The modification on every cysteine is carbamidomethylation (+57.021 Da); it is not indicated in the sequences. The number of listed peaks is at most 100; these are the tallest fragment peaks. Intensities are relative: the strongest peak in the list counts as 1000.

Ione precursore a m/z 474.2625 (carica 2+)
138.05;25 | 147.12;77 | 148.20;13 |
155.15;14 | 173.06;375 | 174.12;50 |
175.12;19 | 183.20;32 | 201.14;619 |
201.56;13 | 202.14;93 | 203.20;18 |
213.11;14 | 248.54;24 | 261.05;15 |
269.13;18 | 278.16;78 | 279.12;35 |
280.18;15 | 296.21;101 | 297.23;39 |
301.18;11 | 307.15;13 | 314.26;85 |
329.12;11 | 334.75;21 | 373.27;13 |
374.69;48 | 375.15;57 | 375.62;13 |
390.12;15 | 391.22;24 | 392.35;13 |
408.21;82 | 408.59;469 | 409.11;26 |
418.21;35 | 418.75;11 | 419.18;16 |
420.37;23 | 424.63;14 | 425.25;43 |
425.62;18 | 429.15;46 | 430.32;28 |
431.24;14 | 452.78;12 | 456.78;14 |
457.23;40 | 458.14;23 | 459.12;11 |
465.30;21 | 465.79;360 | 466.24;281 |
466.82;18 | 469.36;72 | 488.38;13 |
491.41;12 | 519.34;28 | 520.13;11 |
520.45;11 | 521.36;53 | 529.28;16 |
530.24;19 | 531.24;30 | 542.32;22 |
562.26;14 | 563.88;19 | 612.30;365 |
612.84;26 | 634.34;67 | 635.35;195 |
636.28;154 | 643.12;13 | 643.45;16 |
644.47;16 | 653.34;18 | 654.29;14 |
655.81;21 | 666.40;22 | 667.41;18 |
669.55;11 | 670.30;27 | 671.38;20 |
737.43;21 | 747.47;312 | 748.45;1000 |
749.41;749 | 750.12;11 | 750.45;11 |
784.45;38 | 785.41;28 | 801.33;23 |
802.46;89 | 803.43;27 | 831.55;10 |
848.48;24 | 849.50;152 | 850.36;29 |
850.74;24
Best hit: VTLDQIMK [99%]
Modified residues: none; Elemental formula: C41H74N10O13S; Theoretical neutral mass: 946.5158 Da; From protein: J domain-containing protein (AB1Y20_005805, A0AB34J317); Residues: 170-177; Order not fixed by the main ion series: none
Peaks accounted for: 147.12 (y1); 278.16 (y2); 391.22 (y3); 519.34 (y4); 634.34 (y5); 747.47 (y6); 848.48 (y7); 201.14 (b2); 314.26 (b3); 429.15 (b4); 670.30 (b6); 801.33 (b7); 183.20 (b2-H2O); 296.21 (b3-H2O); 784.45 (b7-NH3); 173.06 (a2); 465.30 (prec-H2O++); 466.24 (prec-NH3++)

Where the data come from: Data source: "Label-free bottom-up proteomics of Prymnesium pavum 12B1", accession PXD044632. Origin (species): Prymnesium parvum. Sample details: strain: 12B1; material: lyophilized cell pellet; extract: tryptic peptides (urea/SDS lysate). The digest was prepared with trypsin. The peptide ions were fragmented by CID; the mass spectrometer was Orbitrap Fusion. The fragment scans are low resolution (about ±0.5 m/z).